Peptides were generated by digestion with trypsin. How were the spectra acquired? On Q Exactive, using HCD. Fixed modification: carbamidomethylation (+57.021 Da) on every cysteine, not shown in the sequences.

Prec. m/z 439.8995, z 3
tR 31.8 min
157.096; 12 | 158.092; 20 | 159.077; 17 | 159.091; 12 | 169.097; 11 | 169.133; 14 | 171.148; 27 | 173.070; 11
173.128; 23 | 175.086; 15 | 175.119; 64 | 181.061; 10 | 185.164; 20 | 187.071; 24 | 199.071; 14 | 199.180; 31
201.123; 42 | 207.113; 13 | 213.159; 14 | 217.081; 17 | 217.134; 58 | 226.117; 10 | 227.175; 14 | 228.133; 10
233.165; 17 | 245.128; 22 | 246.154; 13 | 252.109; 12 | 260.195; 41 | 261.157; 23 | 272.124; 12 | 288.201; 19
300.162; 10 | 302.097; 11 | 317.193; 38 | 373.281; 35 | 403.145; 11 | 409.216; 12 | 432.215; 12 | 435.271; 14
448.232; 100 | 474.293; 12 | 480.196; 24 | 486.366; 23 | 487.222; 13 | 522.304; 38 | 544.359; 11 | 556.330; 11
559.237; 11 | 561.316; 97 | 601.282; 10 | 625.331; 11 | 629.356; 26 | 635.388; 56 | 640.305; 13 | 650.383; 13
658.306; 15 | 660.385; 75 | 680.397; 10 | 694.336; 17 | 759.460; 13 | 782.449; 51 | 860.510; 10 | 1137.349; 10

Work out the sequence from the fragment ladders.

Precursor m/z 439.8995, charge 3+, neutral mass 1316.677 Da.

y ions: C-terminus first, starting mass water plus a proton (19.018):
y1 175.119: +156.101 = R
y2 246.154: +71.035 = A
y3 317.193: +71.039 = A
y4 448.232: +131.039 = M
y5 561.316: +113.084 = L/I
y6 660.385: +99.069 = V
y7 759.460: +99.075 = V
y8 860.510: +101.050 = T
Taking the last y ion from MH+ leaves 457.17 = an unresolved gap

b ions, from the N-terminus, starting at a proton (1.007):
b? 157.096: +156.089 = a gap (could be R, or G + V, in either order)
b? 272.124: +115.028 = D
b? 559.237: +287.113 = a gap (could be T + W, in either order)
b? 658.306: +99.069 = V

Across the two ladders, b 272.124 to the complement of y 860.510: 186.06 = a gap (could be A + D, or E + G, in either order)

Result: <156.089>D<186.06>TVVLMAAR, incomplete where a mass is shown. Any L could be I.

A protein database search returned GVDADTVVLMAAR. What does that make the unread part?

Gap 156.089 -> GV (156.090)
Gap 186.06 -> AD (186.064)
Its calculated mass is 1316.676 Da, and the precursor gives 1316.677.

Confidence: 0.99
Peaks accounted for:
mz,ion
175.119,y1+
246.154,y2+
317.193,y3+
448.232,y4+
561.316,y5+
660.385,y6+
759.460,y7+
860.510,y8+
157.096,b2+
272.124,b3+
559.237,b6+
658.306,b7+
158.092,y1-NH3+
300.162,y3-NH3+
640.305,b7-H2O+
302.097,int(DAD)
403.145,int(DADT)